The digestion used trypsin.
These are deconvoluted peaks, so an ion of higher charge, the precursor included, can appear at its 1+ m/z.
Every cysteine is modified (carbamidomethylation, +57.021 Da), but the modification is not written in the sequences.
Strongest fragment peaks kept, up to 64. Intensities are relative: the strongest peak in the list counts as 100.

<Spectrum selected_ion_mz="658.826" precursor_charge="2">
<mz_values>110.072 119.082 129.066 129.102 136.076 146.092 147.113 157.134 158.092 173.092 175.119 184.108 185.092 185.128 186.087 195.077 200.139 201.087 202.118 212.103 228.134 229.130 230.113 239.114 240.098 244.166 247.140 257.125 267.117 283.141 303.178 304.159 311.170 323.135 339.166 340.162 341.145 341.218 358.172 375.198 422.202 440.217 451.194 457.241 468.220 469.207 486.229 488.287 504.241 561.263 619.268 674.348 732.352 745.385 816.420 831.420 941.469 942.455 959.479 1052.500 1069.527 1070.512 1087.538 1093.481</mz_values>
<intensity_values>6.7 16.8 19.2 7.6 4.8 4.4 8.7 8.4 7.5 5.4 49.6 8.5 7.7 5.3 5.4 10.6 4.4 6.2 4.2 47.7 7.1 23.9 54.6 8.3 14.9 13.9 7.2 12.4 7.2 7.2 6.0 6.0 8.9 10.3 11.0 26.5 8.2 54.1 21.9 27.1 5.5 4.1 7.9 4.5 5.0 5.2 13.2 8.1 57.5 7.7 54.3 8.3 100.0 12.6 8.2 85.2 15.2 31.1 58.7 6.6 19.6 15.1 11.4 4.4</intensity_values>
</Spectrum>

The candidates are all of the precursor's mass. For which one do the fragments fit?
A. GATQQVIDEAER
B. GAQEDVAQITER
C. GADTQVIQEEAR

Choose A, GATQQVIDEAER.

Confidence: almost certain
Identified fragments: 732.352 (y6), 831.420 (y7), 959.479 (y8), 504.241 (y4), 230.113 (b3), 619.268 (y5), 341.218 (int. QVI), 175.119 (y1), 212.103 (b3-H2O), 942.455 (b9), 375.198 (y3), 340.162 (b4-H2O), 229.130 (int. QQ-CO), 358.172 (b4), 1069.527 (y9-H2O), 129.066 (b2), 941.469 (y8-H2O), 1070.512 (y9-NH3), 486.229 (b5), 257.125 (int. QQ), 1087.538 (y9), 341.145 (b4-NH3), 158.092 (y1-NH3), 228.134 (int. QV), 201.087 (int. EA), 304.159 (y2), 173.092 (int. AT), 469.207 (b5-NH3), 468.220 (b5-H2O), 457.241 (int. TQQV), 200.139 (int. QV-CO), 202.118 (a3)